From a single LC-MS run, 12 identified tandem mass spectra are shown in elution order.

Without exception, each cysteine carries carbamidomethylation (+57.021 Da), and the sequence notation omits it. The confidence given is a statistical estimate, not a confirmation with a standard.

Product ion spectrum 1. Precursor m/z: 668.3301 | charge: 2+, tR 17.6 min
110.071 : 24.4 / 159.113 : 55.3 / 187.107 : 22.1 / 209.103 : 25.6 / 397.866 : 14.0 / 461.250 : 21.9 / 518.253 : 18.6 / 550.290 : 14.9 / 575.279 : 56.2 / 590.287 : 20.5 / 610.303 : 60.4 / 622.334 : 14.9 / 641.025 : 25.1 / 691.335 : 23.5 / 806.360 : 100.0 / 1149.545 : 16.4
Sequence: SVTK[GG]DTEGSAAR
Estimated confidence: high, 90%
Cleavages seen: 5 of 11
Source protein: Integrator complex subunit 4 (Ints4, Q8CIM8)
Peak labels:
- y8, 806.360
- y10(2+), 575.279
- a2, 159.113
- y7, 691.335
- b2, 187.107
- y5, 461.250
- y6, 590.287
- y10, 1149.545

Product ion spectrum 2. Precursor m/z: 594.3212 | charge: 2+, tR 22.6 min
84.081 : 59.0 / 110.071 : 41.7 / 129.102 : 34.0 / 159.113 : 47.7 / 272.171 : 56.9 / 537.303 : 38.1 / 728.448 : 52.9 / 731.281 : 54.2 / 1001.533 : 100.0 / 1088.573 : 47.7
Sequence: VSGSEK[GG]ITPR
Estimated confidence: high, 90%
Cleavages seen: 4 of 9
Source protein: Anoctamin-6 (Ano6, Q6P9J9)
Peak labels:
- y8, 1001.533
- y2, 272.171
- y5, 728.448
- y9, 1088.573
- a2, 159.113

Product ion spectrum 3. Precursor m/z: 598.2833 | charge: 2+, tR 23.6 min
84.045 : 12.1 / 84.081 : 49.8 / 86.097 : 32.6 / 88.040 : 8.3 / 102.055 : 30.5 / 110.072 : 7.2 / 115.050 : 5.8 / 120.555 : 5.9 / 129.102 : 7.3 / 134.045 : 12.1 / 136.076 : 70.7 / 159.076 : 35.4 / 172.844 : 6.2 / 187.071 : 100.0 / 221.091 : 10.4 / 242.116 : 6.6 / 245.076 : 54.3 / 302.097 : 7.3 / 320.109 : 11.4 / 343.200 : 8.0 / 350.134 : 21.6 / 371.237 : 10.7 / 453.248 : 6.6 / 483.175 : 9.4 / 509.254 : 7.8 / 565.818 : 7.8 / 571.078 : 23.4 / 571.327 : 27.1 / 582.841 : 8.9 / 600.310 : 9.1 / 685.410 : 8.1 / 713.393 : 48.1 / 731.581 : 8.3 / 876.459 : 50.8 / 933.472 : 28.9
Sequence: KK[GG]NDIYGED
Estimated confidence: high, 85%
Close rivals: K[GG]KNDIYGED [very low, 10%]
Positional isomers that this scan does not fully resolve.
Cleavages seen: 6 of 8
Source protein: Rab GDP dissociation inhibitor beta (Gdi2, Q61598)
Peak labels, assuming the first:
- int GE, 187.071
- immonium Y, 136.076
- y2-18, 245.076
- b6, 876.459
- immonium K-17, 84.081
- b5, 713.393
- int GE-28, 159.076
- immonium L/I, 86.097
- immonium E, 102.055
- b7, 933.472
- int YGE, 350.134
- y1, 134.045
- immonium E-18, 84.045
- y3, 320.109
- b2, 371.237
- int YG, 221.091
- y4, 483.175
- b4, 600.310
- immonium D, 88.040
- y3-18, 302.097

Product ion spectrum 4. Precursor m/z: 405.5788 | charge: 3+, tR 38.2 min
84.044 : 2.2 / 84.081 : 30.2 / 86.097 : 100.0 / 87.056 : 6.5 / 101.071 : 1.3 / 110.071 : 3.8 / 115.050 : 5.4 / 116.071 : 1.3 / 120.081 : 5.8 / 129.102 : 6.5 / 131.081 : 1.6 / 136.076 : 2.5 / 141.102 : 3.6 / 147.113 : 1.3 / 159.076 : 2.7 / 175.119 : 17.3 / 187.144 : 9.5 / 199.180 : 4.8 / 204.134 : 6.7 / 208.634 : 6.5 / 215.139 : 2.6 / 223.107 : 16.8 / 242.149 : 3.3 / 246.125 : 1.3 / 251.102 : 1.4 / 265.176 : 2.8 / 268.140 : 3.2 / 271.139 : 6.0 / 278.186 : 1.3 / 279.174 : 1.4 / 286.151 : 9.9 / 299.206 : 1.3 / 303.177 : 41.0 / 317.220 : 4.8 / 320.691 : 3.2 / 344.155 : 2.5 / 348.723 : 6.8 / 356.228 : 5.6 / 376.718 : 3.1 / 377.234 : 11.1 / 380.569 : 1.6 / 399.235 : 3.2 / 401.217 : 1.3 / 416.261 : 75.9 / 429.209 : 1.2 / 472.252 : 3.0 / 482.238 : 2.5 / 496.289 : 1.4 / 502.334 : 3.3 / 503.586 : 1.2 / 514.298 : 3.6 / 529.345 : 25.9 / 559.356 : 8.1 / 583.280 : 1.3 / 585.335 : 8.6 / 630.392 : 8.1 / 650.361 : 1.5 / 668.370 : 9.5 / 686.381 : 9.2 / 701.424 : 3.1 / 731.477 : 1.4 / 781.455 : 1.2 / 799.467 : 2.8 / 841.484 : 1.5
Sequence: LK[GG]SAATLIQR
Estimated confidence: very high, 99%
Cleavages seen: 7 of 9
Source protein: Unconventional myosin-VIIa (Myo7a, P97479)
Peak labels:
- immonium L/I, 86.097
- y3, 416.261
- y2, 303.177
- y4, 529.345
- y1, 175.119
- y2-17, 286.151
- int TL-28, 187.144
- b6-18, 668.370
- b6, 686.381
- b5, 585.335
- y5, 630.392
- y3(2+), 208.634
- b2, 356.228
- b4, 514.298
- int IQ, 242.149
- y3-17, 399.235
- y6, 701.424
- int K[GG]SAA, 472.252
- b7, 799.467
- y4(2+), 265.176
- int SA, 159.076
- int TL, 215.139
- immonium Q-17, 84.044
- int SA-28, 131.081
- y8-18, 841.484
- b4-18, 496.289
- immonium Q, 101.071
- int K[GG]SA, 401.217
- b7-18, 781.455

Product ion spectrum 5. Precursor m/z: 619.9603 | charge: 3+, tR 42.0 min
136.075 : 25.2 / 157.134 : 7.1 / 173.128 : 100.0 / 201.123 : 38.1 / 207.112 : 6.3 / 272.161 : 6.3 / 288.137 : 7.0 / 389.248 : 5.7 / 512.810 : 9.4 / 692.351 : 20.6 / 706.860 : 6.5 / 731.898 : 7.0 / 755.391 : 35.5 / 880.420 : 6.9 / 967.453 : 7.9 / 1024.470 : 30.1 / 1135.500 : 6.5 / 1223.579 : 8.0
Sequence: SLASFEAQGSGMSSEK[GG]K
Estimated confidence: very high, 98%
Cleavages seen: 8 of 16
Source protein: Protein ITPRID2 (Itprid2, Q922B9)
Peak labels:
- a2, 173.128
- b2, 201.123
- y9, 1024.470
- y5, 692.351
- y11, 1223.579
- y8, 967.453
- y7, 880.420
- y10-17, 1135.500
- b3, 272.161
- y2, 389.248

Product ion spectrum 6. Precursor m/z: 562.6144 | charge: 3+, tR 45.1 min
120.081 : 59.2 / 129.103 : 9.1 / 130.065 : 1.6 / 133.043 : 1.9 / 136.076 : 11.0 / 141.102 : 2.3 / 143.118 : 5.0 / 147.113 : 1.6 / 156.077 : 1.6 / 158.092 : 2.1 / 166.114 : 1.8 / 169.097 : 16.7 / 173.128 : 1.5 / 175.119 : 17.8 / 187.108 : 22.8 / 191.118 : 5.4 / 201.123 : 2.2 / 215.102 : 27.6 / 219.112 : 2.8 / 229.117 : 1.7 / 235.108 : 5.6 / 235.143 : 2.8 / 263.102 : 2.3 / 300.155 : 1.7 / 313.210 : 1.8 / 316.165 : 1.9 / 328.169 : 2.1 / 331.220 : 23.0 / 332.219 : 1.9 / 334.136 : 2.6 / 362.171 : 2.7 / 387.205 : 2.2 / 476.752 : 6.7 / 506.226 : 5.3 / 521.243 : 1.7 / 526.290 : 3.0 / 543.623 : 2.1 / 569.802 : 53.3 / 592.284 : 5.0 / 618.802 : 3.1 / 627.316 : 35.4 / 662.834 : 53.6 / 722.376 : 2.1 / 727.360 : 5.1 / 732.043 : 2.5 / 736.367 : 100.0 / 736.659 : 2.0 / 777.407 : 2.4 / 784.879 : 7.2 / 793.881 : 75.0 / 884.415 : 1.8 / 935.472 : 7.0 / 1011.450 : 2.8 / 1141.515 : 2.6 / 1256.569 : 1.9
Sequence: VDFADSVTK[GG]YDRR
Estimated confidence: very high, 99%
Cleavages seen: 9 of 12
Source protein: Unconventional myosin-If (Myo1f, P70248)
Peak labels:
- y11(2+), 736.367
- y12(2+), 793.881
- immonium F, 120.081
- y10(2+), 662.834
- y8(2+), 569.802
- y9(2+), 627.316
- b2, 215.102
- y2, 331.220
- a2, 187.108
- y1, 175.119
- immonium Y, 136.076
- y12-18(2+), 784.879
- y6-17, 935.472
- y6(2+), 476.752
- int DF-28, 235.108
- int FA-28, 191.118
- y11-18(2+), 727.360
- y4-17, 592.284
- y9-17(2+), 618.802
- y7(2+), 526.290
- int FA, 219.112
- b3, 362.171
- int DF, 263.102
- int VT, 201.123
- y1-17, 158.092
- y2-18, 313.210
- y2(2+), 166.114
- int VT-28, 173.128

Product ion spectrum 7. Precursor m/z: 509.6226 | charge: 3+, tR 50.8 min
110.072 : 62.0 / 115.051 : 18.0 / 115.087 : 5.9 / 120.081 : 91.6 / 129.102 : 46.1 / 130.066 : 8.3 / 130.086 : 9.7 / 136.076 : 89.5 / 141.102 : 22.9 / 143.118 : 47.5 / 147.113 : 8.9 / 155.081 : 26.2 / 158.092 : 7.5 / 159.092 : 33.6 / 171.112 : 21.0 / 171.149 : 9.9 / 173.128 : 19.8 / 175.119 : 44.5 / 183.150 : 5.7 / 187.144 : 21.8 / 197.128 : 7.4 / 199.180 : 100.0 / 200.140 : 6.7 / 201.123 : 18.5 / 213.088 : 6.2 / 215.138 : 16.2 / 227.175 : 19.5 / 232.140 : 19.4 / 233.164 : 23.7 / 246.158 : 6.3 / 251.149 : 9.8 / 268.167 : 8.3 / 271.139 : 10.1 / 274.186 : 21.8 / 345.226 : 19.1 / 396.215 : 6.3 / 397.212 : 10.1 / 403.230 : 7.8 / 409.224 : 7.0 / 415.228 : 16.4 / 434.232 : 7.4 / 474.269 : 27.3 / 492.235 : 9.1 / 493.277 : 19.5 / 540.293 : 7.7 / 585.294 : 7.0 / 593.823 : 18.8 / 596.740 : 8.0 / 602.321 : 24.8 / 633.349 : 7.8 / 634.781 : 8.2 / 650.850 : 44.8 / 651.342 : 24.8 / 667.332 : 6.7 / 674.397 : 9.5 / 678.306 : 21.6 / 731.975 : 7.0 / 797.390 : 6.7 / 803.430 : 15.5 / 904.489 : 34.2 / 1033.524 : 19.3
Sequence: LLPGLETESK[GG]LGR
Estimated confidence: very high, 99%
Cleavages seen: 9 of 12
Source protein: Dynein axonemal assembly factor 5 (Dnaaf5, B9EJR8)
Peak labels:
- a2, 199.180
- y11(2+), 650.850
- y1, 175.119
- y7, 904.489
- y10(2+), 602.321
- b2, 227.175
- y2, 232.140
- y8, 1033.524
- y3, 345.226
- y6, 803.430
- y5, 674.397
- int LPG, 268.167
- y1-17, 158.092
- y11(3+), 434.232

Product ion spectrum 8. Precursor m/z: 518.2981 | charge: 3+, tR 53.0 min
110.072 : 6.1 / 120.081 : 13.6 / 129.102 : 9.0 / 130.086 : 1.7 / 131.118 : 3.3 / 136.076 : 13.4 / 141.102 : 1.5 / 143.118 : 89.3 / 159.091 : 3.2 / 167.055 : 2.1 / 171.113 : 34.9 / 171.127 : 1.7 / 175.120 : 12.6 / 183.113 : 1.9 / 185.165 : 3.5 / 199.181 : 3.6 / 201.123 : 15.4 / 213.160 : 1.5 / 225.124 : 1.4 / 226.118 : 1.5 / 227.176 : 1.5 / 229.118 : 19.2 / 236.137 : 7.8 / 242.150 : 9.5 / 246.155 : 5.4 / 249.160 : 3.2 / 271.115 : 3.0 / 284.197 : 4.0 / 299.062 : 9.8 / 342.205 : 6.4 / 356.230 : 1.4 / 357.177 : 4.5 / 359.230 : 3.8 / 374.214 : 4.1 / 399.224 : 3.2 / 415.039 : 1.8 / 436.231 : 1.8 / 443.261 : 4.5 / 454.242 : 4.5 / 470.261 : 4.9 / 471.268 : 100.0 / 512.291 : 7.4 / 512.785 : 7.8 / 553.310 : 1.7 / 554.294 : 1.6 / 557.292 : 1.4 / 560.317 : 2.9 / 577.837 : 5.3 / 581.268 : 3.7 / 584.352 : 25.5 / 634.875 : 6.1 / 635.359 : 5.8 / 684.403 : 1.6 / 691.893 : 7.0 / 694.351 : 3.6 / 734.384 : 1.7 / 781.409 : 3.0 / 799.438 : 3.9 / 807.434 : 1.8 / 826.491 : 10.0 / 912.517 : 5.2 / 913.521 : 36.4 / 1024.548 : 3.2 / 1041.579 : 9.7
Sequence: AVLDLQSK[GG]LPQAR
Estimated confidence: very high, 99%
Cleavages seen: 11 of 12
Source protein: Protein strawberry notch homolog 2 (Sbno2, Q7TNB8)
Peak labels:
- y4, 471.268
- a2, 143.118
- y7, 913.521
- b2, 171.113
- y5, 584.352
- int LD, 229.118
- int LD-28, 201.123
- y1, 175.120
- y6, 826.491
- y8, 1041.579
- int LQ, 242.150
- y4(2+), 236.137
- y8-17(2+), 512.785
- parent-18(3+), 512.291
- y11(2+), 691.893
- int LDL, 342.205
- y2, 246.155
- y9(2+), 577.837
- int LDLQ, 470.261
- int SK[GG]L, 443.261
- int DLQ, 357.177
- y4-17, 454.242
- y3, 374.214
- b3, 284.197
- int VL-28, 185.165
- b4, 399.224
- y8-17, 1024.548
- int PQ, 226.118
- int VL, 213.160
- int K[GG]L, 356.230

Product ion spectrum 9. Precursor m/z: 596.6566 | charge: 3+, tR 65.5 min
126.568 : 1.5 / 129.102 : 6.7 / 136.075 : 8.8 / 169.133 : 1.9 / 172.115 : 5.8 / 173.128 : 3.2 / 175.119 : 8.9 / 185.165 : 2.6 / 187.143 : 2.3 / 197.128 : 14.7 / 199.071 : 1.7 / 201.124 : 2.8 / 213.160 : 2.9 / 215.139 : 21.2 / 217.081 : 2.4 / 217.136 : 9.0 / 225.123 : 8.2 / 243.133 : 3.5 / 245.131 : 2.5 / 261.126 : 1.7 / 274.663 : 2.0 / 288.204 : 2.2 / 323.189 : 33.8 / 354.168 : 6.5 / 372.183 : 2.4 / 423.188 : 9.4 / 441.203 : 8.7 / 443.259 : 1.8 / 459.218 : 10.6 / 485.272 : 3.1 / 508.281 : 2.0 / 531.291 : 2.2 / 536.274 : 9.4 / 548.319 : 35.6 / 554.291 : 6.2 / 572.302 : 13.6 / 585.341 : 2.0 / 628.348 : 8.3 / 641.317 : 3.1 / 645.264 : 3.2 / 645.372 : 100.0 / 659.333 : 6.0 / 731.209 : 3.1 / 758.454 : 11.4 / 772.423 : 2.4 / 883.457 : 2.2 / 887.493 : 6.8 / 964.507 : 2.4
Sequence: ELESLSK[GG]ELPPYLR
Estimated confidence: very high, 99%
Cleavages seen: 10 of 13
Source protein: Ubiquitin/ISG15-conjugating enzyme E2 L6 (Ube2l6, Q9QZU9)
Peak labels:
- y5, 645.372
- y4, 548.319
- y5(2+), 323.189
- a2, 215.139
- b5, 572.302
- y6, 758.454
- int SK[GG]E, 459.218
- y1, 175.119
- immonium Y, 136.075
- b4-18, 441.203
- y5-17, 628.348
- b2-18, 225.123
- y7, 887.493
- b3-18, 354.168
- b5-18, 554.291
- b6, 659.333
- b2, 243.133
- int SL-28, 173.128
- b6-18, 641.317
- int K[GG]EL, 485.272
- int SL, 201.124
- b3, 372.183
- int ES, 217.081
- y4-17, 531.291
- b7-18, 883.457
- y2, 288.204
- y4(2+), 274.663
- int LSK[GG], 443.259
- int ES-18, 199.071
- int PY, 261.126

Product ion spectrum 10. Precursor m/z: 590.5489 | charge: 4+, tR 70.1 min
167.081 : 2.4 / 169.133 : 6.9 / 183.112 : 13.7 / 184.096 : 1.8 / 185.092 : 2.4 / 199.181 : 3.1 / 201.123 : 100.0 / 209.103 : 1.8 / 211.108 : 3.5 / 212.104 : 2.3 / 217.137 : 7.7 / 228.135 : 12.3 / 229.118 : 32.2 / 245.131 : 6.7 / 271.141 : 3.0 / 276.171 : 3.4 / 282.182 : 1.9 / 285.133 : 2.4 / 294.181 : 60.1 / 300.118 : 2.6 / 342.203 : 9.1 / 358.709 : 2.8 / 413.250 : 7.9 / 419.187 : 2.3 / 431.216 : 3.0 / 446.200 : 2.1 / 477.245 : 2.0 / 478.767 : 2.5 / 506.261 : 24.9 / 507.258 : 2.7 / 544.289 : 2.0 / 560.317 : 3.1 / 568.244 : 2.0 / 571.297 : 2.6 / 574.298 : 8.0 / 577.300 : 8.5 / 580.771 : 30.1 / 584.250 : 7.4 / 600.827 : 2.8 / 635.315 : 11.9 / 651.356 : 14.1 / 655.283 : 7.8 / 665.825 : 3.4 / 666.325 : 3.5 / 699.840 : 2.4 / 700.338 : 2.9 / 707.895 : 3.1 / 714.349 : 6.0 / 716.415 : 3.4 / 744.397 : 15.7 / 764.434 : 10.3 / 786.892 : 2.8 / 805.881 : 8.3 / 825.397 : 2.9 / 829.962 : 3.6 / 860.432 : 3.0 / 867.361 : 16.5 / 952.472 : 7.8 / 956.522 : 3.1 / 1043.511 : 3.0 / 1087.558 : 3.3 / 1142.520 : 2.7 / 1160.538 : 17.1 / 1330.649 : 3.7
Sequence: DLLNPSFK[GG]GLPSDFHAPDFK
Estimated confidence: very high, 99%
Cleavages seen: 12 of 19
Source protein: Retinoblastoma-like protein 1 (Rbl1, Q64701)
Peak labels:
- a2, 201.123
- y2, 294.181
- b2, 229.118
- y10(2+), 580.771
- y4, 506.261
- y10, 1160.538
- int LN, 228.135
- y16(3+), 635.315
- b3, 342.203
- y5, 577.300
- int PSFK[GG], 574.298
- int K[GG]GL, 413.250
- y16(2+), 952.472
- int PSDFHA, 655.283
- int PSDFH, 584.250
- y6, 714.349
- y12, 1330.649
- b2-18, 211.108
- y12(2+) isotope, 666.325
- y12(2+), 665.825
- y2-18, 276.171
- int FK[GG]GL, 560.317
- y7(2+), 431.216
- y14(2+), 860.432
- y13(2+), 786.892
- y10-18, 1142.520
- int PSD, 300.118
- int FH, 285.133
- int PS-18, 167.081
- int PS, 185.092
- int NP, 212.104
- int SFK[GG], 477.245
- int HA, 209.103

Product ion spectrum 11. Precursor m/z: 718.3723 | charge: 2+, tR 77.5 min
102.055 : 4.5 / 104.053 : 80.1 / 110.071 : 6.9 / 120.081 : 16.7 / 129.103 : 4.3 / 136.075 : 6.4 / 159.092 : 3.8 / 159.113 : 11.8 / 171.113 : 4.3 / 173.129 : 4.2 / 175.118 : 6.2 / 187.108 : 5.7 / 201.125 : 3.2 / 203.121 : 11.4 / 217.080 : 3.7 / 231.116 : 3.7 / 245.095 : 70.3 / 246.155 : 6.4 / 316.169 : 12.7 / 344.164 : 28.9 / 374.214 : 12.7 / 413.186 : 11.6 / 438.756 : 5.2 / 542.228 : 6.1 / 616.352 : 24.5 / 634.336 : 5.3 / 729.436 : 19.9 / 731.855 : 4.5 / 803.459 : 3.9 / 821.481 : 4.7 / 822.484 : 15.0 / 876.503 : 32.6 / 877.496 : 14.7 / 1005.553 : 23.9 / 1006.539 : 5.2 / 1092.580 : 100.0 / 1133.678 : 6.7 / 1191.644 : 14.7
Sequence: [Acetyl]-AMVSEFLK[GG]QAR
Estimated confidence: very high, 99%
Cleavages seen: 9 of 10
Source protein: Annexin A1 (Anxa1, P10107)
Peak labels:
- y8, 1092.580
- immonium M, 104.053
- b2, 245.095
- y6, 876.503
- b3, 344.164
- y4, 616.352
- y7, 1005.553
- y5, 729.436
- immonium F, 120.081
- y9, 1191.644
- a3, 316.169
- y3, 374.214
- int VS-28, 159.113
- b4-18, 413.186
- int MV-28, 203.121
- y2, 246.155
- y1, 175.118
- b5-18, 542.228
- int VS, 187.108
- y6(2+), 438.756
- immonium E, 102.055
- int SE, 217.080
- int MV, 231.116

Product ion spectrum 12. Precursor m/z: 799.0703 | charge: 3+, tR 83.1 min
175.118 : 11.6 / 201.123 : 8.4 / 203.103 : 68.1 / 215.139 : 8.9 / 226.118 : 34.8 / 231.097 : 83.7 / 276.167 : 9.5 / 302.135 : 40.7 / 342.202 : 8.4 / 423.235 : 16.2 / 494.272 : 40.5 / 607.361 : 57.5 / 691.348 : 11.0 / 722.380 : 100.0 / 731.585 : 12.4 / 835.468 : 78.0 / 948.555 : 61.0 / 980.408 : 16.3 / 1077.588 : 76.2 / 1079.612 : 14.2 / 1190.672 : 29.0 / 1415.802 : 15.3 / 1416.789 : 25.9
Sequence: TEAFK[GG]ECPQLELLDLAFTR
Estimated confidence: very high, 99%
Cleavages seen: 14 of 18
Source protein: CD180 antigen (Cd180, Q62192)
Peak labels:
- y6, 722.380
- b2, 231.097
- y7, 835.468
- y9, 1077.588
- a2, 203.103
- y8, 948.555
- y5, 607.361
- b3, 302.135
- y4, 494.272
- int PQ, 226.118
- y10, 1190.672
- b7, 980.408
- y3, 423.235
- y12, 1415.802
- y1, 175.118
- b5, 691.348
- y2, 276.167
- int LLD, 342.202

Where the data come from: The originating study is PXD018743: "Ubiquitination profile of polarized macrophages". The sample was obtained from Mus musculus. The sample: material: macrophages; treatment: vehicle (PBS); extract: K-ε-GG ubiquitin remnant peptide enrichment. Digest: trypsin. Instrument: Q Exactive; fragmentation: HCD.